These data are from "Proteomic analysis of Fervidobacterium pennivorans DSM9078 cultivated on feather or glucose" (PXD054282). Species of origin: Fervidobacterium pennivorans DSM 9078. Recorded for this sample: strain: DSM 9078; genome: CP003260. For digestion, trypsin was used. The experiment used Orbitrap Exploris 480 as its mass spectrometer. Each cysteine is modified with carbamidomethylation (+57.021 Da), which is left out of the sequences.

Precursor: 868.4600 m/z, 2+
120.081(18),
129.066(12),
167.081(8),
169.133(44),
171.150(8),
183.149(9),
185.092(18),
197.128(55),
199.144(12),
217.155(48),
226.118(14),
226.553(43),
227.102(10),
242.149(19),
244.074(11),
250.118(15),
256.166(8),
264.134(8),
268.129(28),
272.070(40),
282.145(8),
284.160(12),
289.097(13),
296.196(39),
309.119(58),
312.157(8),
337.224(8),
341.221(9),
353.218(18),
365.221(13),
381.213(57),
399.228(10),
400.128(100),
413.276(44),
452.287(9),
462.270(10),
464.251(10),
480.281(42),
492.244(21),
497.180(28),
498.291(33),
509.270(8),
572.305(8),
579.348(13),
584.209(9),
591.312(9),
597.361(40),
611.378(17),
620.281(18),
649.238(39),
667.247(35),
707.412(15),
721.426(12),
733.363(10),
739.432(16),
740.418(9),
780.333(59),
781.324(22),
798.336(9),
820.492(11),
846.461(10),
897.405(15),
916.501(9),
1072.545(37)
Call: DTLFETIAAALEKGEK
Reliability: tentative
Measured neutral mass: 1734.905 Da
Peak labels: 916.501 -> y(9) | 572.305 -> y(5)-H2O | 312.157 -> b(3)-H2O | 120.081 -> imm F